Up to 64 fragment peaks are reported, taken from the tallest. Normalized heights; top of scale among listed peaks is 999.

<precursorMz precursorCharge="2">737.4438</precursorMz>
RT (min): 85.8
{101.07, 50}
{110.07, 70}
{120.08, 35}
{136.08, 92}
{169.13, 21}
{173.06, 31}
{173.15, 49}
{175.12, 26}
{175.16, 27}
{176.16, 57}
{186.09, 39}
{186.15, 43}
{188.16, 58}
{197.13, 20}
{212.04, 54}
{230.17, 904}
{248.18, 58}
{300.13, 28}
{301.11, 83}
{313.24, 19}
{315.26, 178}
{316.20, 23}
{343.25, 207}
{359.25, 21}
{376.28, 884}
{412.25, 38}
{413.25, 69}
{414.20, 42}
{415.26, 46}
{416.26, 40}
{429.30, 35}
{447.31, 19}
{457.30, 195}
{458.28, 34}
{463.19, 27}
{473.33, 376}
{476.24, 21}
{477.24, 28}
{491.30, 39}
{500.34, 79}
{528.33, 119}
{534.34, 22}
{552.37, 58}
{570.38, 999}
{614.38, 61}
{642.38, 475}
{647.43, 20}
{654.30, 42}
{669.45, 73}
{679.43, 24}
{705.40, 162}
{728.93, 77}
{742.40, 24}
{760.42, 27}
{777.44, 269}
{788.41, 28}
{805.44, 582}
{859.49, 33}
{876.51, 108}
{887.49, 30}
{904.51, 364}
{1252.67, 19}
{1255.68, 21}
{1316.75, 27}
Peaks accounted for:
| m/z | ion |
|---|---|
| 376.28 | y1 |
| 473.33 | y2 |
| 570.38 | y3 |
| 669.45 | y4 |
| 343.25 | b1 |
| 457.30 | b2 |
| 528.33 | b3 |
| 642.38 | b4 |
| 805.44 | b5 |
| 904.51 | b6 |
| 359.25 | y1-NH3 |
| 552.37 | y3-H2O |
| 788.41 | b5-NH3 |
| 315.26 | a1 |
| 429.30 | a2 |
| 500.34 | a3 |
| 614.38 | a4 |
| 777.44 | a5 |
| 876.51 | a6 |
| 728.93 | p-NH3(2+) |
| 169.13 | internal VP-CO |
| 186.09 | internal NA |
| 197.13 | internal VP |
| 300.13 | internal NAN |
| 463.19 | internal NANY |
| 136.08 | immonium Y |
| 230.17 | cleaved tag |
Possible identities: {"[TMT6plex]-LNANYVPPK[TMT6plex]": "99%"}
Modifications: a TMT 6/10/11-plex tag on the N-terminus and a TMT 6/10/11-plex tag on K9
Calculated mass: 1472.8757 Da
Precursor error: -1.8 ppm
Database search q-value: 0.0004
Organism: Mus musculus
Precursor neutral mass: 1472.873 Da
Stretches of unproven order: none

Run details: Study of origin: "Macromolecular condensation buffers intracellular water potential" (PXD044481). Organism(s): Mus musculus. The sample: material: primary lung fibroblasts; tmt channels: control, hypoosmotic, hyperosmotic, low temperature, high temperature (duplicates) mixed in one run. Digestion was done with trypsin. The spectra come from Q Exactive, and fragmentation was by HCD.